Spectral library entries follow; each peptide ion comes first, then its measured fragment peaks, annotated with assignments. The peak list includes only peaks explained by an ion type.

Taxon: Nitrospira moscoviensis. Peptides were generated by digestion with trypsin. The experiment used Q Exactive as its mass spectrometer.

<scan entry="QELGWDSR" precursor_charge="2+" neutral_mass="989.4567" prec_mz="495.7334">
<mz>84.045 86.097 88.040 101.071 102.055 158.092 159.090 175.118 230.113 240.097 241.080 245.126 258.109 262.150 377.176 563.252 620.276 733.355</mz>
<rel_int>203 999 74 141 107 43 59 142 70 136 69 37 39 463 65 50 206 94</rel_int>
<annotation>"imm. E-H2O" "imm. L/I" "imm. D" "a1" "imm. E" "y1-NH3" "imm. W" "y1" "a2" "b2-H2O" "b2-NH3" "y2-NH3" "b2" "y2" "y3" "y4" "y5" "y6"</annotation>
</scan>
How sure: confident